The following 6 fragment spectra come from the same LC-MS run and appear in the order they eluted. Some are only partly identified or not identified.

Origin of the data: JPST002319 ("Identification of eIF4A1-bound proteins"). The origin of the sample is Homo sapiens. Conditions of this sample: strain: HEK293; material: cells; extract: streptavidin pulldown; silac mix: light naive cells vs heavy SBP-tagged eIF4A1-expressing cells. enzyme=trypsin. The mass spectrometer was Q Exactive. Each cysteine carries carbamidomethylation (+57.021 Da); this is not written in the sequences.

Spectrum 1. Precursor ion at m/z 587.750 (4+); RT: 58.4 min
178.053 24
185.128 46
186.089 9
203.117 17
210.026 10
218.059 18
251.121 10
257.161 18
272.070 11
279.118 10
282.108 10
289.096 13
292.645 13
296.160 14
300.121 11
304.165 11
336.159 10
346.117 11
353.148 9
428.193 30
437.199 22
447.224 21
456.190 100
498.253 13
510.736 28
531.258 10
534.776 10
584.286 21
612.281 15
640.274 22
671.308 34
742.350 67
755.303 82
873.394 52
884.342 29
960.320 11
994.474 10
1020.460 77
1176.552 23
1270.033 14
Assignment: R[Label:13C(6)15N(4)]ECPSDECGAGVFMASHFDR[Label:13C(6)15N(4)]
How sure: 0.99
PTMs: a heavy SILAC label on R1 and a heavy SILAC label on R20
Interpreted peaks: 185.128 [y_1], 186.089 [int(GAG)], 218.059 [int(CG)], 251.121 [int(FM-28)], 279.118 [int(FM)], 282.108 [int(PSD-18)], 289.096 [int(CGA)], 292.645 [y_4^2+], 296.160 [b_2], 300.121 [int(PSD)], 304.165 [int(GVF)], 336.159 [y_5^2+], 346.117 [int(CGAG)], 428.193 [a_3], 437.199 [y_7^2+], 447.224 [y_3], 456.190 [b_3], 510.736 [y_8^2+], 584.286 [y_4], 612.281 [a_5], 640.274 [b_5], 671.308 [y_5], 742.350 [y_6], 755.303 [b_6], 873.394 [y_7], 884.342 [b_7], 1020.460 [y_8], 1176.552 [y_10]

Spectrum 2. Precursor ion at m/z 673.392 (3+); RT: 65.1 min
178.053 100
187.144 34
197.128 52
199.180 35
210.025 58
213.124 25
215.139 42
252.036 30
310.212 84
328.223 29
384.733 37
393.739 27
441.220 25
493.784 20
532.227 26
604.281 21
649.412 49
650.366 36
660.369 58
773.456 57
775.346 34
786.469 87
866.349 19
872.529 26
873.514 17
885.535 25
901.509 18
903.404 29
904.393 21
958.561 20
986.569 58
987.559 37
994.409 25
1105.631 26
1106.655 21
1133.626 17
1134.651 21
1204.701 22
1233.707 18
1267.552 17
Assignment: APIR[Label:13C(6)15N(4)]PDIVNFVHTNLR[Label:13C(6)15N(4)]K[Label:13C(6)15N(2)]
How sure: 0.90
PTMs: a heavy SILAC label on R4, a heavy SILAC label on R16 and a heavy SILAC label on K17
Interpreted peaks: 384.733 [y_6-18^2+], 393.739 [y_6^2+], 493.784 [b_9^2+], 649.412 [y_5], 660.369 [b_6], 773.456 [b_7], 786.469 [y_6], 872.529 [b_8], 885.535 [y_7], 986.569 [b_9], 1133.626 [b_10]

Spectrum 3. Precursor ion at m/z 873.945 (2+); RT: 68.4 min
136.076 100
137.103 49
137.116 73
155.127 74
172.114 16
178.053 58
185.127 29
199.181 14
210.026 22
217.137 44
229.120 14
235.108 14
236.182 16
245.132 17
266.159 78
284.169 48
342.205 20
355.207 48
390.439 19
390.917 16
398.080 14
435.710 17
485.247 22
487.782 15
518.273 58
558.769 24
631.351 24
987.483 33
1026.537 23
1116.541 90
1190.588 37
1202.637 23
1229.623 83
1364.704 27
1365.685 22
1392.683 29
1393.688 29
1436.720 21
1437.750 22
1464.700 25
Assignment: R[Label:13C(6)15N(4)]FGFPEGSVELYAEK[Label:13C(6)15N(2)]
How sure: 0.99
PTMs: a heavy SILAC label on R1 and a heavy SILAC label on K15
Interpreted peaks: 136.076 [Y immonium], 137.116 [y_1-18], 155.127 [y_1], 229.120 [int(VE)], 235.108 [int(YA)], 266.159 [y_2-18], 284.169 [y_2], 342.205 [int(VEL)], 355.207 [y_3], 435.710 [b_8-18^2+], 485.247 [b_9-18^2+], 518.273 [b_4], 558.769 [b_10^2+], 631.351 [y_5], 987.483 [b_9], 1116.541 [b_10], 1229.623 [b_11], 1392.683 [b_12], 1393.688 [b_12 isotope]

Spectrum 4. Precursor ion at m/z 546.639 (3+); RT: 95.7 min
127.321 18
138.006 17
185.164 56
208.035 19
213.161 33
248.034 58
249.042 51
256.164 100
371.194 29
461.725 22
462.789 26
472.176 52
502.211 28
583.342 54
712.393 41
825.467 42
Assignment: VIEASDVVLEVLDAR[Label:13C(6)15N(4)]
How sure: 0.90
PTMs: a heavy SILAC label on R15
Interpreted peaks: 185.164 [a_2], 213.161 [b_2], 256.164 [y_2], 371.194 [y_3], 583.342 [y_5], 712.393 [y_6], 825.467 [y_7]

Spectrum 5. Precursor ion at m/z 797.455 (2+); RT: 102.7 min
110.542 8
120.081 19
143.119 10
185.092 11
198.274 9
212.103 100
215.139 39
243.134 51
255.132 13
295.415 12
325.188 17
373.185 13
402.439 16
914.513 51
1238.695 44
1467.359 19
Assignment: ELIPNIPFQMLLR[Label:13C(6)15N(4)]
How sure: 0.70
Alternative assignments: anything else (confidence 0.30)
Interpreted peaks: 120.081 [F immonium], 212.103 [int(PN)], 215.139 [a_2], 243.134 [b_2], 325.188 [int(IPN)], 373.185 [int(PFQ)], 914.513 [y_7], 1238.695 [y_10]

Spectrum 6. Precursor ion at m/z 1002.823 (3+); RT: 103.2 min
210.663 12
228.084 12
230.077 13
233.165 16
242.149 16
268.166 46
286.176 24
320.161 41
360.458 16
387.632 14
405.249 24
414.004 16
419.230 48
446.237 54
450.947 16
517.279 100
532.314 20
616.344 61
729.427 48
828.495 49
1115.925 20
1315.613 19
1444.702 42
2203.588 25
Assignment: ITAFVPNDGCLNFIEENDEVLVAGFGR[Label:13C(6)15N(4)]
How sure: 0.90
PTMs: a heavy SILAC label on R27
Interpreted peaks: 230.077 [int(ND)], 242.149 [y_2], 268.166 [b_3-18], 286.176 [b_3], 320.161 [int(TAF)], 419.230 [int(TAFV)], 446.237 [y_4], 517.279 [y_5], 532.314 [b_5], 616.344 [y_6], 729.427 [y_7], 828.495 [y_8], 1444.702 [y_13]